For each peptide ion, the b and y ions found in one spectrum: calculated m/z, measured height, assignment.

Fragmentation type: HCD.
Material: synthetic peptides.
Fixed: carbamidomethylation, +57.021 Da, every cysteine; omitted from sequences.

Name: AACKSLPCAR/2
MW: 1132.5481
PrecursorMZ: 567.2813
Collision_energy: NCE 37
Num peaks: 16
143.081 6 b2+
175.119 12 y1+
246.156 3 y2+
303.112 13 b3+
406.187 3 y3+
416.229 6 y7++
431.207 2 b4+
496.244 13 y8++
503.239 61 y4+
518.239 4 b5+
531.763 3 y9++
616.324 23 y5+
631.323 1 b6+
703.356 100 y6+
831.451 36 y7+
991.481 11 y8+

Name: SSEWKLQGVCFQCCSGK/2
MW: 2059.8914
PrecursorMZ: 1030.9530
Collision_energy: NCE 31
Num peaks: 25
147.113 7 y1+
175.071 9 b2+
204.134 15 y2+
291.166 26 y3+
304.114 38 b3+
451.197 19 y4+
490.193 34 b4+
611.228 56 y5+
618.288 13 b5+
731.372 46 b6+
739.286 21 y6+
786.360 24 y13++
859.431 25 b7+
879.400 15 y14++
886.355 23 y7+
916.452 7 b8+
1015.521 14 b9+
1046.385 61 y8+
1145.454 14 y9+
1175.551 6 b10+
1202.475 100 y10+
1322.620 11 b11+
1330.534 31 y11+
1443.618 55 y12+
1571.713 17 y13+

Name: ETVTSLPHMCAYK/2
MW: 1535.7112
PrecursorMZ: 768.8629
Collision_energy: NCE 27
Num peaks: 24
147.113 5 y1+
231.098 7 b2+
310.176 7 y2+
330.166 2 b3+
381.213 2 y3+
431.214 5 b4+
453.702 3 y7++
518.246 1 b5+
541.244 6 y4+
553.760 2 y9++
604.284 15 y10++
653.818 13 y11++
672.284 6 y5+
704.342 5 y12++
809.343 5 y6+
865.441 2 b8+
906.396 100 y7+
996.482 2 b9+
1019.480 14 y8+
1106.512 20 y9+
1207.560 25 y10+
1227.550 2 b11+
1306.628 7 y11+
1390.613 2 b12+

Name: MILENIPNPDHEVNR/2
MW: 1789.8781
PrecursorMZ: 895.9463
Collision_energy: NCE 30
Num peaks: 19
175.119 2 y1+
245.132 12 b2+
358.216 7 b3+
388.230 2 y3+
487.258 5 b4+
517.273 1 y4+
539.257 10 y9++
601.301 16 b5+
652.821 1 y11++
654.332 13 y5+
714.385 15 b6+
717.342 4 y12++
773.884 7 y13++
866.411 12 y7+
980.454 3 y8+
1077.507 100 y9+
1190.591 5 y10+
1304.634 7 y11+
1433.677 4 y12+

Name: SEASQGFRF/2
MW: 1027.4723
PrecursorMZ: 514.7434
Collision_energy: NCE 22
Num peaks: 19
166.086 9 y1+
217.082 73 b2+
288.119 30 b3+
322.187 9 y2+
327.672 3 y5++
371.188 2 y6++
375.151 9 b4+
406.706 13 y7++
432.204 9 b8++
469.256 6 y3+
471.227 3 y8++
503.210 5 b5+
526.277 40 y4+
560.231 2 b6+
654.336 24 y5+
707.299 3 b7+
741.368 50 y6+
812.405 100 y7+
863.401 6 b8+

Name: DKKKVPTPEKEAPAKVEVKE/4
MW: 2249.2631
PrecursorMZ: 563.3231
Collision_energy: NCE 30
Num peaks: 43
148.060 100 y1+
244.129 23 b2+
268.160 5 y7+++
276.155 42 y2+
302.171 6 y5++
348.724 8 b6++
366.219 7 y6++
372.224 10 b3+
375.224 24 y3+
399.248 48 b7++
450.263 18 y8++
451.258 3 b12+++
483.608 4 b13+++
485.268 73 y13+++
485.782 17 y9++
500.319 8 b4+
504.266 21 y4+
507.287 5 b14+++
512.295 5 b9++
549.986 20 b15+++
551.302 20 y15+++
576.343 8 b10++
583.009 13 b16+++
584.324 11 y16+++
599.388 27 b5+
603.335 33 y5+
614.351 12 y11++
626.023 15 b17+++
627.023 16 y17+++
640.864 10 b11++
659.046 21 b18+++
669.721 21 y18+++
676.383 17 b12++
678.872 9 y12++
701.744 23 b19+++
727.398 77 y13++
731.430 6 y6+
760.428 21 b14++
777.922 6 y14++
797.488 10 b7+
824.475 7 b15++
826.449 15 y15++
899.520 14 y8+

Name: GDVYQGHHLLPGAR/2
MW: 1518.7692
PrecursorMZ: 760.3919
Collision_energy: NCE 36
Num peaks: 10
175.119 40 y1+
272.124 41 b3+
382.232 20 y7++
400.230 100 y4+
513.314 46 y5+
626.398 49 y6+
757.326 20 b7+
763.457 86 y7+
900.516 20 y8+
957.538 49 y9+

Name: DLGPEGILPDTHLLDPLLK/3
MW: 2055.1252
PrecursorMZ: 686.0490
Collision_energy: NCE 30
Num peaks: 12
147.113 24 y1+
229.118 42 b2+
260.197 25 y2+
286.140 18 b3+
470.334 100 y4+
525.321 27 y9++
631.361 90 y11++
687.903 56 y12++
772.956 49 y14++
837.477 52 y15++
914.514 41 y17++
1261.715 40 y11+